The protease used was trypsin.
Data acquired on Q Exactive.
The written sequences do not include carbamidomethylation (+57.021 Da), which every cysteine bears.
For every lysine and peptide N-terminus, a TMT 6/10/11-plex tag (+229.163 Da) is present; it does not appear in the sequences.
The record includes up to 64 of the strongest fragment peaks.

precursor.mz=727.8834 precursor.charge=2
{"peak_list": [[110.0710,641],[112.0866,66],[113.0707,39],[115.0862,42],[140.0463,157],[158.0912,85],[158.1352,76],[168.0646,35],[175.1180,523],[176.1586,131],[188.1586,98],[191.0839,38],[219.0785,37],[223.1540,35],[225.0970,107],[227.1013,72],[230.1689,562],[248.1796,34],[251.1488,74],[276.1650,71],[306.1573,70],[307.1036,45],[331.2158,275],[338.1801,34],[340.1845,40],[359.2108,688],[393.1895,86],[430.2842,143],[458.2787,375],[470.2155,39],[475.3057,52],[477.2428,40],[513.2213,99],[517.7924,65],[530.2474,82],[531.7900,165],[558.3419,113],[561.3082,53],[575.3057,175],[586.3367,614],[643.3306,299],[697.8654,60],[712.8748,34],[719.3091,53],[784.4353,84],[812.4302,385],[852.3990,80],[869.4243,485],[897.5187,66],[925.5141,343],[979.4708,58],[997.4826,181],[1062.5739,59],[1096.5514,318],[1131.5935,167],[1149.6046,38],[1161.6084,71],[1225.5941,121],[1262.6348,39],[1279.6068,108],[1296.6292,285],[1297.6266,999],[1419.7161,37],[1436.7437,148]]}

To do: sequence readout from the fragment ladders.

The precursor is at m/z 727.8834, its charge is 2+, and its neutral mass is 1453.752 Da.

Reading from the C-terminal end, the y series starts at water plus a proton (19.018):
y1 175.1180: +156.1002 = R
y2 306.1573: +131.0393 = M
y3 393.1895: +87.0322 = S
y4 530.2474: +137.0579 = H
y5 643.3306: +113.0832 = L/I
y7 869.4243: +226.0937 = a gap, perhaps E + P
y8 997.4826: +128.0583 = Q
y9 1096.5514: +99.0688 = V
Intact peptide (MH+) less the final y ion: 358.21 = E with the terminal +229.16

Reading the b ions from the N-terminus, with a proton (1.007) as the start:
b1 359.2108: +358.2035 = E with the terminal +229.16
b2 458.2787: +99.0679 = V
b3 586.3367: +128.0580 = Q
b5 812.4302: +226.0935 = a gap, perhaps E + P
b6 925.5141: +113.0839 = L/I
b7 1062.5739: +137.0598 = H
b8 1149.6046: +87.0307 = S
What remains between the final b ion and the whole peptide (MH+, less water)? 287.14 = a gap, perhaps M + R, or T + W

What the steps support is EVQ[226.0935]LHSMR; they leave the rest open. Mass does not tell L from I, so L stands for either.

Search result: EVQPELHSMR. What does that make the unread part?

226.0935: PE, 226.095 by calculation
Total: 1453.755 Da calculated, 1453.752 Da from the precursor.

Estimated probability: 99%
Marked peaks: imm(H) = 110.0710, imm(R-17) = 112.0866, y1-17 = 158.0912, y1 = 175.1180, SM-28 internal = 191.0839, SM internal = 219.0785, LH-28 internal = 223.1540, HS internal = 225.0970, PE internal = 227.1013, intact tag = 230.1689, LH internal = 251.1488, y2 = 306.1573, a1 = 331.2158, LHS internal = 338.1801, PEL internal = 340.1845, b1 = 359.2108, y3 = 393.1895, a2 = 430.2842, b2 = 458.2787, PELH internal = 477.2428, y4-17 = 513.2213, y4 = 530.2474, b7^2 = 531.7900, a3 = 558.3419, b8^2 = 575.3057, b3 = 586.3367, y5 = 643.3306, a5 = 784.4353, b5 = 812.4302, y7-17 = 852.3990, y7 = 869.4243, a6 = 897.5187, b6 = 925.5141, y8-18 = 979.4708, y8 = 997.4826, b7 = 1062.5739, y9 = 1096.5514, b8-18 = 1131.5935, b8 = 1149.6046, b9-18 = 1262.6348